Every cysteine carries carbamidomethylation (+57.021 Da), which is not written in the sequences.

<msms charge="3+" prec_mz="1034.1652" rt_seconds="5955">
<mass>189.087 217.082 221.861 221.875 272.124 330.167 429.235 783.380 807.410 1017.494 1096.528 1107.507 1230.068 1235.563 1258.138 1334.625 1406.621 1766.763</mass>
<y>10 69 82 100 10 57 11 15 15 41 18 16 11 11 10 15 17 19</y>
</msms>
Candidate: SELVVDGVIWHVTCVSMGNPHCITFSR
Chance of being right: 90%
Lower-ranked matches: -
Modifications: only the fixed ones; Formula: C135H210N38O40S3; Theoretical neutral mass: 3099.4729 Da; Precursor error: +0.3 ppm; Matched intensity: 47%; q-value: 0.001; Protein's organism: Cajanus cajan; Observed mass: 3099.474 Da; Stretches of unproven order: S1-E2, V5-V12, T13-V15, S16-N19, P20-H21, C22-R27
Fragment ions:
b2	217.082
b3	330.167
y8	1017.494
y15	1766.763
y12	1406.621
y6	783.380
b4	429.235
int. VDG	272.124
a2	189.087

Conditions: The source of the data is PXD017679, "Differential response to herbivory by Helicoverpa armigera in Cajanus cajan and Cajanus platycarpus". The sample comes from Cajanus cajan. Recorded for this sample: material: leaf. Enzyme: trypsin. Instrument | Q Exactive HF.